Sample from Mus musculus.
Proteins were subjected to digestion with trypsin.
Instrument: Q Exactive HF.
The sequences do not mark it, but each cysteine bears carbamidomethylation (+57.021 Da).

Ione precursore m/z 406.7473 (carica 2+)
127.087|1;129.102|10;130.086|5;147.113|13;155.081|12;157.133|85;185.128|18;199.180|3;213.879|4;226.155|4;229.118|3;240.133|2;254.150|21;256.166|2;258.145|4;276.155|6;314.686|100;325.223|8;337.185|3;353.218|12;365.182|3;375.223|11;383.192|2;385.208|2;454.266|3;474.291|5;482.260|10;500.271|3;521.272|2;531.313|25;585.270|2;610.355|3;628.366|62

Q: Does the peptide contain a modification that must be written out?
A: No reportable modification.

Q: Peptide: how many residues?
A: 8 residues long.

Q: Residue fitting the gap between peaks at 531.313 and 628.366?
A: Taking the difference yields 97.053, in agreement with proline (P), residue mass 97.053.

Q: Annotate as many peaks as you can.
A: y1 +K at 147.11; y2 +E at 276.16; y3 +V at 375.22; y4 +V at 474.29; y5 +G at 531.31; y6 +P at 628.37; y6^2 at 314.69; b2 +AI at 185.13; y1-H2O at 129.10; y1-NH3 at 130.09; y2-H2O at 258.15; y6-H2O at 610.36; a2 at 157.13; int PG-CO at 127.09; int PG at 155.08; int VE at 229.12; int PGV at 254.15; int GVV at 256.17; int PGVV at 353.22; int GVVE at 385.21; int PGVVE at 482.26

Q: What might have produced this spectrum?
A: AIPGVVEK
Confidence in the match: 99%

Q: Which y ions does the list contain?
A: y1, y2, y3, y4, y5 and y6.